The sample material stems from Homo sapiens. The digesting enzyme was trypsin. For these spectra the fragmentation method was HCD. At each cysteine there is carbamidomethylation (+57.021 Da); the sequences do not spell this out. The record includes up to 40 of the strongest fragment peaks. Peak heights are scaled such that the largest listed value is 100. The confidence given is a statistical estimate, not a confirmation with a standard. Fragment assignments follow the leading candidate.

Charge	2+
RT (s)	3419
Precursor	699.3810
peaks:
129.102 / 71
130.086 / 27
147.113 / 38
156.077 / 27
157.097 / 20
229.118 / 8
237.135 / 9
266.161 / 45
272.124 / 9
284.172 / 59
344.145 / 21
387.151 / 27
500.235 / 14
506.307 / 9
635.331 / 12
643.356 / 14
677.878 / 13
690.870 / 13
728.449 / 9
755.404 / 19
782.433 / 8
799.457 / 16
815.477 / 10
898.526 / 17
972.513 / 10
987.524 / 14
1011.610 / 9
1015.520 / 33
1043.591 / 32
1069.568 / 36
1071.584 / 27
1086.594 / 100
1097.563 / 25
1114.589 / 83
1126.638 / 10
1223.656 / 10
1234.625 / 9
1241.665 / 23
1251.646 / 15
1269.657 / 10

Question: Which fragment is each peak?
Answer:
147.11: y(1) +K
284.17: y(2) +H
643.36: y(5) +PYV
799.46: y(6) +R
898.53: y(7) +V
1011.61: y(8) +L
506.31: y(8)(2+)
1126.64: y(9) +D
1241.67: y(10) +D
157.10: b(1) +(+43.01)-L
272.12: b(2) +D
387.15: b(3) +D
500.24: b(4) +L
755.40: b(6) +VR
1015.52: b(8) +PY
1114.59: b(9) +V
1251.65: b(10) +H
130.09: y(1)-NH3
266.16: y(2)-H2O
782.43: y(6)-NH3
1223.66: y(10)-H2O
1097.56: b(9)-NH3
1234.63: b(10)-NH3
129.10: a(1)
987.52: a(8)
1086.59: a(9)
690.87: p-NH3(2+)
229.12: int(DL)
237.14: int(VH)
344.15: int(DDL)

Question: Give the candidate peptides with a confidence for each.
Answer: (+43.01)-LDDLVRPYVHK
Probability: 99%

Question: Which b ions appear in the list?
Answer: b1, b2, b3, b4, b6, b8, b9 and b10.

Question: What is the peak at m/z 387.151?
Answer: The annotation at m/z 387.151 is b(3), which stands for the first 3 residues (LDD), charge 1+.

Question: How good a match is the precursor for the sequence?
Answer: Calculated m/z 699.3804 implies an error of +0.8 ppm.

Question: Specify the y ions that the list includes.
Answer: y1, y2, y5, y6, y7, y8, y9 and y10.